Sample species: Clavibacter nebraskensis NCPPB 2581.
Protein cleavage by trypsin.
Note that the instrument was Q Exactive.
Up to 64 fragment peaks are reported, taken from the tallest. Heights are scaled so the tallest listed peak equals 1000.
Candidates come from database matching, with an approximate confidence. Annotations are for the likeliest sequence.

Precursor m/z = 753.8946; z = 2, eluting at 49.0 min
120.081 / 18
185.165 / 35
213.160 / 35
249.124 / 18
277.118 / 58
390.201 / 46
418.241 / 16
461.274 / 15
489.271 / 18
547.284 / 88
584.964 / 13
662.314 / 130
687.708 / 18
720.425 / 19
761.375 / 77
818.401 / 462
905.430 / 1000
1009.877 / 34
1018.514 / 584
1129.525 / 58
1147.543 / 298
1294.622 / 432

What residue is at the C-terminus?
Arginine (R)

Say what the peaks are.
418.241 y4
547.284 y5 +E
662.314 y6 +D
761.375 y7 +V
818.401 y8 +G
905.430 y9 +S
1018.514 y10 +L
1147.543 y11 +E
1294.622 y12 +F
213.160 b2 +VL
489.271 b4 +FE
185.165 a2
461.274 a4
249.124 int. FE-CO
277.118 int. FE
390.201 int. LFE
120.081 immonium F

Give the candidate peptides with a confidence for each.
{"VLFELSGVDEATAR": 0.99}

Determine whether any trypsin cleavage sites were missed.
Count: 0.

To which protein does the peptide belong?
Large ribosomal subunit protein uL16 (rplP, A0AAI8ZK99), residues 102 to 115.

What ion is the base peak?
The peak at m/z 905.430 is assigned to y9, which represents the last 9 residues (SGVDEATAR), charge 1+.